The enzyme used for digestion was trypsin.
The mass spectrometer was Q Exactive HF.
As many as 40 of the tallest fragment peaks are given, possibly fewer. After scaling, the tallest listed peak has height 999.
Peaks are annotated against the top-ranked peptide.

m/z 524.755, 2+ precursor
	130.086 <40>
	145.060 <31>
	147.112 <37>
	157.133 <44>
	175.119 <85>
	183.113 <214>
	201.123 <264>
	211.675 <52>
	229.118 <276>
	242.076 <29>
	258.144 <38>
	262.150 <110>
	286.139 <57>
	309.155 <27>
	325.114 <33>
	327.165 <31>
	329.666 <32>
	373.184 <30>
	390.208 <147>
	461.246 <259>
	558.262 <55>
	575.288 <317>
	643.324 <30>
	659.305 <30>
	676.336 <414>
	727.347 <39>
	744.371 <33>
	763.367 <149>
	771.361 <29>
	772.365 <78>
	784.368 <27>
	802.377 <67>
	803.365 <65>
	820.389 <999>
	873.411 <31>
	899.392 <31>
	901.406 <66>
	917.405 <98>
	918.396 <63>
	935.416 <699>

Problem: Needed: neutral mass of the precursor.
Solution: Using (m/z − 1.00728) × 2, the mass is 1047.495 Da.

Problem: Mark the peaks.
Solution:
- y1 +R, 175.12
- y2 +S, 262.15
- y3 +Q, 390.21
- y4 +A, 461.25
- y5 +N, 575.29
- y6 +T, 676.34
- y7 +S, 763.37
- y8 +G, 820.39
- y9 +D, 935.42
- b2 +LD, 229.12
- b3 +G, 286.14
- b7, 659.31
- y3-NH3, 373.18
- y5-NH3, 558.26
- y6-H2O^2, 329.67
- y8-H2O, 802.38
- y8-NH3, 803.37
- y9-H2O, 917.41
- y9-NH3, 918.40
- a2, 201.12
- a3, 258.14
- int GS, 145.06

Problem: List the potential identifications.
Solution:
1. LDGSTNAQSR (confidence 0.99)

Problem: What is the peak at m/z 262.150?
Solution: Ion y2 is the peak at m/z 262.150: the last 2 residues (SR), charge 1+.